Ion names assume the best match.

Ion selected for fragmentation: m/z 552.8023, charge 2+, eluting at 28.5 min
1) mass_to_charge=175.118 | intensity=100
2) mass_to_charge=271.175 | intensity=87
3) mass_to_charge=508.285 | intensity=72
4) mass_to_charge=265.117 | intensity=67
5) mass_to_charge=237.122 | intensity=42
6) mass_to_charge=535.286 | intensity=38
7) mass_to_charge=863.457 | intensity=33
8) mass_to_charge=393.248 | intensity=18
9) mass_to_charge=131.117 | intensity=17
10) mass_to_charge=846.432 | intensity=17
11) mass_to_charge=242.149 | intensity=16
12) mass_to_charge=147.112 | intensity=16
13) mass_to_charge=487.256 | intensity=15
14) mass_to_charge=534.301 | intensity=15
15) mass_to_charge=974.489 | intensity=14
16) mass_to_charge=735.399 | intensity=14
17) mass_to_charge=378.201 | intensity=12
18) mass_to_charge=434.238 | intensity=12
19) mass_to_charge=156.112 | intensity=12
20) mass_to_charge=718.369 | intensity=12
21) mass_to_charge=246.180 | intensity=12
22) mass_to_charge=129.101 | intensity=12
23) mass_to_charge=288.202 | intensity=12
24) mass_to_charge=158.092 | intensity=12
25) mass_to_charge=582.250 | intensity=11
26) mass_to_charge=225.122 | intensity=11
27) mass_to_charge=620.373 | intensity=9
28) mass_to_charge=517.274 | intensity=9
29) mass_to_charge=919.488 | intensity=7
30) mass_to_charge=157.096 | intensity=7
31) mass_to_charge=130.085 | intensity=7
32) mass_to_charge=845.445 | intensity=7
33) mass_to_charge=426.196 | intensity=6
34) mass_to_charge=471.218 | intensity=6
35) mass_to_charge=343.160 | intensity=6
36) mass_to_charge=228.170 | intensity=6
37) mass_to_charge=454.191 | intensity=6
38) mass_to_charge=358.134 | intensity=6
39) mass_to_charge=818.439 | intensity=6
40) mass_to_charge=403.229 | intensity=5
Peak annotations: {"y1 +K": 147.11, "y2 +V": 246.18, "y3 +F": 393.25, "y5 +NI": 620.37, "y6 +D": 735.40, "y7 +Q": 863.46, "b2 +IQ": 242.15, "y1-H2O": 129.10, "y1-NH3": 130.09, "y2-H2O": 228.17, "y6-NH3": 718.37, "y7-H2O": 845.45, "y7-NH3": 846.43, "y8-NH3": 974.49, "y8-H2O++": 487.26, "b2-NH3": 225.12, "b5-NH3": 582.25, "DNI internal": 343.16, "QDN internal": 358.13, "QDNI internal": 471.22}
Rank 1: IQQDNIFVK
Assignment confidence: 99%
Other possibilities: -
Elemental formula: C50H81N13O15 | Theoretical neutral mass: 1103.5975 Da | Mass error: -6.7 ppm | Matched intensity: 31% | Bond coverage: 6 of 8 | Protein match: Possible beta hydroxy acyl ACP dehydratase (Fjoh_1101, A5FKX5) | Location: 42-50 | Taxon: Flavobacterium johnsoniae | Observed mass: 1103.590 Da | Order not shown by the fragments: I1-Q2, N5-I6

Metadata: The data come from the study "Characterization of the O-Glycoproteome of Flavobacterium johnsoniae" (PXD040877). Organism: Flavobacterium johnsoniae UW101. The sample: strain: UW101; material: soluble fraction; extract: SDS-PAGE gel bands, trypsin digest. Enzyme used for proteolysis: trypsin. Acquisition was done on Orbitrap Fusion Lumos.